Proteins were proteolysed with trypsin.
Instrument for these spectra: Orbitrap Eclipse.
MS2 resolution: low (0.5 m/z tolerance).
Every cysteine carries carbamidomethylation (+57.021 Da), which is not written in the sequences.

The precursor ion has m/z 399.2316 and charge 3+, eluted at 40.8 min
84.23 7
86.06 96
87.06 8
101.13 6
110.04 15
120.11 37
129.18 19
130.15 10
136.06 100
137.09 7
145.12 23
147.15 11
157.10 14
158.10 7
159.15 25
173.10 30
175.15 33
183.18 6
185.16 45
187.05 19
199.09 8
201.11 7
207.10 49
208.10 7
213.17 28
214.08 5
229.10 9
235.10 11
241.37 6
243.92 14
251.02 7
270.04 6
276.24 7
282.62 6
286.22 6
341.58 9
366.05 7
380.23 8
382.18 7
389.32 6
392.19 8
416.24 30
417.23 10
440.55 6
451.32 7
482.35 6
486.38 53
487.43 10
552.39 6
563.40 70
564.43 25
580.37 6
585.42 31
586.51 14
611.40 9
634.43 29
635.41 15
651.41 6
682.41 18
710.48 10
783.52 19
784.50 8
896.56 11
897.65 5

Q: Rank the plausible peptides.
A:
* ISVLTAEHLGR (confidence 99%)

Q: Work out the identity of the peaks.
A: 175.15 = y1, 482.35 = y4, 611.40 = y5, 682.41 = y6, 341.58 = y6(2+), 783.52 = y7, 392.19 = y7(2+), 896.56 = y8, 201.11 = b2, 585.42 = b6, 157.10 = y1-H2O, 183.18 = b2-H2O, 173.10 = a2 or y3(2+), 86.06 = L/I immonium, 110.04 = H immonium, 586.51 = b6 M+1, 784.50 = y7 M+1, 897.65 = y8 M+1

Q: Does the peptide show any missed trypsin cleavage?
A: None.

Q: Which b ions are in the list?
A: b2 and b6.

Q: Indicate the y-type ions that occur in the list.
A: y1, y4, y5, y6, y7 and y8.

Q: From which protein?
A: Diacylglycerol kinase (TGME49_202460, S8GEF4), residues 104 to 114.